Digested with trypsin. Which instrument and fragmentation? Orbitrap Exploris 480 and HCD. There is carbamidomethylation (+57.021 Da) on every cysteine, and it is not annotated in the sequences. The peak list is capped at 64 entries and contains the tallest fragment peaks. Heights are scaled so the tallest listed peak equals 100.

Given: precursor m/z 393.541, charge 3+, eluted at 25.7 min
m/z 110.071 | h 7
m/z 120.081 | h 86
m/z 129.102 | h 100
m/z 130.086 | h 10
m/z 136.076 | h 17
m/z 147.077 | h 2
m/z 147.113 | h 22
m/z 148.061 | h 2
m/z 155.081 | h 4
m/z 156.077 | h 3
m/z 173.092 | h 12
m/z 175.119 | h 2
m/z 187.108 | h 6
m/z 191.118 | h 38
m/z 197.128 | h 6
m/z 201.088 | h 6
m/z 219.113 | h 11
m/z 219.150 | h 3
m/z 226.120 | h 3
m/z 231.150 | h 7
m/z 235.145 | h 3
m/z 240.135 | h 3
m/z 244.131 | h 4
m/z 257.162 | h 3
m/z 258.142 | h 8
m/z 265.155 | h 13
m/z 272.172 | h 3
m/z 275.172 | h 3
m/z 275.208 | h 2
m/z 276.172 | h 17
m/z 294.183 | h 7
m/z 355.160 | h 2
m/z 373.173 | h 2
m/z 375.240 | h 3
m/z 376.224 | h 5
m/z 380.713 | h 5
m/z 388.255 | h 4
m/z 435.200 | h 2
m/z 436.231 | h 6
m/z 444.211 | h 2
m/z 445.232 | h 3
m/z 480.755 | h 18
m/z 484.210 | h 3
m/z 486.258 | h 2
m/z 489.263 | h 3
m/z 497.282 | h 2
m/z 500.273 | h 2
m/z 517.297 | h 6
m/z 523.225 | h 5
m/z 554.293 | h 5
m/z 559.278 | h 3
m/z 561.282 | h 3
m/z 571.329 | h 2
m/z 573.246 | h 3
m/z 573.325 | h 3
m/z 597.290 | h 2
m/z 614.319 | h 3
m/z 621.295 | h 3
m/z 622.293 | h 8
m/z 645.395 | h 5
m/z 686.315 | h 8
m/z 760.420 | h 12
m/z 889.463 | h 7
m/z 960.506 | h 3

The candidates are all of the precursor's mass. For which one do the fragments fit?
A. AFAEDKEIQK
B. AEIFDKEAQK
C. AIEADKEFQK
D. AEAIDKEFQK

The answer is A.

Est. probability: 0.99
Fragment ions:
120.081	imm. F
129.102	y1-H2O
130.086	y1-NH3
147.113	y1
173.092	int. AE-CO
191.118	a2
201.088	int. AE
219.113	b2
244.131	int. DK
257.162	y2-H2O
258.142	y2-NH3
275.172	y2
355.160	int. EDK-H2O
373.173	int. EDK
380.713	y6²⁺
388.255	y3
436.231	y7-H2O²⁺
444.211	b8-NH3²⁺
445.232	y7²⁺
480.755	y8²⁺
486.258	int. DKEI
500.273	y4-NH3
517.297	y4
554.293	y9²⁺
645.395	y5
760.420	y6
889.463	y7
960.506	y8